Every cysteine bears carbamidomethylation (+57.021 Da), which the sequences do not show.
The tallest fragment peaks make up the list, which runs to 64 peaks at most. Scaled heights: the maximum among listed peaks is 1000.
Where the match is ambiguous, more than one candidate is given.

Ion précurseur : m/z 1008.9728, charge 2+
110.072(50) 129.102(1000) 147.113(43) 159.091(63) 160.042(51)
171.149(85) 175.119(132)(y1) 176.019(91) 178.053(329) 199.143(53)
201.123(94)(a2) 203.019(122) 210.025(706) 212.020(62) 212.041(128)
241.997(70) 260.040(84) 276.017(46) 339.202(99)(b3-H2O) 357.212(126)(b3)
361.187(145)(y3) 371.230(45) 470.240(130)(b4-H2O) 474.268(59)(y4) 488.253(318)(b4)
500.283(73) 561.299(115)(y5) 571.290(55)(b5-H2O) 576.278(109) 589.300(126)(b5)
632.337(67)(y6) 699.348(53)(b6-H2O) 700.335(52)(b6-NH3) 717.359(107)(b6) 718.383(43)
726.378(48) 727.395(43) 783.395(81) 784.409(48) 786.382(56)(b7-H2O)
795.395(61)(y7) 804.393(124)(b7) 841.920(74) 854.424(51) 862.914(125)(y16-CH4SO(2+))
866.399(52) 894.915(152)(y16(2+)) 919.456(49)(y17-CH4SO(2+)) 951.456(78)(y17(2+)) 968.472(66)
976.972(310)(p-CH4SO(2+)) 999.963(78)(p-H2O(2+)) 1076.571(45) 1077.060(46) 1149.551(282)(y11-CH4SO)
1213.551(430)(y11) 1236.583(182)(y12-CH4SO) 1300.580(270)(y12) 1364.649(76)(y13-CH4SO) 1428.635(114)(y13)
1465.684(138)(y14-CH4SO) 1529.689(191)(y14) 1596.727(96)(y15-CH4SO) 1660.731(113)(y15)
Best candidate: DIKMTQSPSSM(ox)YASLGER, 0.98
Chemical formula: C83H137N23O31S2; Calculated mass: 2015.9292 Da; Backbone bonds with an ion: 13 of 17; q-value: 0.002; Measured neutral mass: 2015.931 Da

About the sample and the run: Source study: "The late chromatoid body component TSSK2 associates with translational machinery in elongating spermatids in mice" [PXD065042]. The sample comes from Mus musculus. Experimental condition: strain: C57BL/6; material: testis lysate; treatment: anti-TSSK2 immunoprecipitation; extract: co-immunoprecipitation on Protein G beads. Protease: trypsin. Instrument: Q Exactive HF (fragmentation by HCD).